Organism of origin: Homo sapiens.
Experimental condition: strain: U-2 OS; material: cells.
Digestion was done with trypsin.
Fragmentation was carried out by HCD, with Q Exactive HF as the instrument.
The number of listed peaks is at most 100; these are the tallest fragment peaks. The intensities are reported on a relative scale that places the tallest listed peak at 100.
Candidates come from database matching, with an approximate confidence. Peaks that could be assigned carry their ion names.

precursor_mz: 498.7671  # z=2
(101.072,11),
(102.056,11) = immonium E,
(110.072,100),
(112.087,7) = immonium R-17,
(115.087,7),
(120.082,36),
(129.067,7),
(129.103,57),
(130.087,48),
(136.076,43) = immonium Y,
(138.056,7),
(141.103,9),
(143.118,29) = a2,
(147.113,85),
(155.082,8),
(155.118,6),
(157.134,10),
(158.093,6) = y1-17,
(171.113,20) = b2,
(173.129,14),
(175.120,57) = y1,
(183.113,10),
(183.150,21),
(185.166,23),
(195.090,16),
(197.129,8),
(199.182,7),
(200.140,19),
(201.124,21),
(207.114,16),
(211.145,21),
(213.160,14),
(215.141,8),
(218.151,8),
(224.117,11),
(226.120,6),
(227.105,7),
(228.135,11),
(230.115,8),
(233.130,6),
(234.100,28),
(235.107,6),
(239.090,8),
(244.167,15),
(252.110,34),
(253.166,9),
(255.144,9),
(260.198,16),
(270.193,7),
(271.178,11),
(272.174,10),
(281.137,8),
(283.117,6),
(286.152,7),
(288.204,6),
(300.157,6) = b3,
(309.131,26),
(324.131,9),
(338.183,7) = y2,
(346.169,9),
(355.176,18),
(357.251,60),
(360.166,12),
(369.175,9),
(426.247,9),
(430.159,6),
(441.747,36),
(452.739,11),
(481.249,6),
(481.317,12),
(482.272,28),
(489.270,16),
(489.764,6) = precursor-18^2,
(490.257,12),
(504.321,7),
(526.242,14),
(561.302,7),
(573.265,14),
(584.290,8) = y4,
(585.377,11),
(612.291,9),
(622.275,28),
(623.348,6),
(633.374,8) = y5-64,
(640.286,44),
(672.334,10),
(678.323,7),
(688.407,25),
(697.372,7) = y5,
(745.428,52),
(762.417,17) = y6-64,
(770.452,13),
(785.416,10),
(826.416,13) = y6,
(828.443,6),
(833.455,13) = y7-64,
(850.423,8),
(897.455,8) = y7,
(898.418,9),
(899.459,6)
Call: VAELM[Oxidation]VYR - 90%
Calculated mass: 995.5110 Da
Intensity explained: 16%
Protein: TELO2-interacting protein 1 homolog (TTI1, O43156)
Residues: 268-275
Organism: Homo sapiens
Observed mass: 995.520 Da
Stretches of unproven order: M5-V6